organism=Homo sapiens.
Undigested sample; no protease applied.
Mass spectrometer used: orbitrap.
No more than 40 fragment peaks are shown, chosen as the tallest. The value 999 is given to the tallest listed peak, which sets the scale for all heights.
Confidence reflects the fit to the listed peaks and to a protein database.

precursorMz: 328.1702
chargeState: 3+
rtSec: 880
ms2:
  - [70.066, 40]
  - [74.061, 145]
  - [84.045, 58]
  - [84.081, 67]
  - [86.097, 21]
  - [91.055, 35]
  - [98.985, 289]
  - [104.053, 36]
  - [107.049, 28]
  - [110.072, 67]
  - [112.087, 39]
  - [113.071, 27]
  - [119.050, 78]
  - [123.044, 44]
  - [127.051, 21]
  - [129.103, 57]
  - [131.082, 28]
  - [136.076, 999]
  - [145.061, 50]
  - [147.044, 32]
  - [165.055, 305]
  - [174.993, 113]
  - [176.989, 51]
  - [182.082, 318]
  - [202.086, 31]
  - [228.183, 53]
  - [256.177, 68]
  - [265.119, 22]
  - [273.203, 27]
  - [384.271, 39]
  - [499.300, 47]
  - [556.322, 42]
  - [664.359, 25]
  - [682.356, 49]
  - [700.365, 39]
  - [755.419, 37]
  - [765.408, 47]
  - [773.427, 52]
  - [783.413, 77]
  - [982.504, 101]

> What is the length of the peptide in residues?
The peptide is 9 residues long.

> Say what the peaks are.
74.06 imm T; 84.08 imm K-17; 112.09 imm R-17; 127.05 int(GS-18); 136.08 imm Y; 145.06 int(GS); 182.08 y1; 228.18 a2; 256.18 b2; 265.12 y2-18; 384.27 b3; 499.30 b4; 556.32 b5; 682.36 b7-18; 700.37 b7; 783.41 b8-18

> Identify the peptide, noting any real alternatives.
  RVKDGSGTY	0.99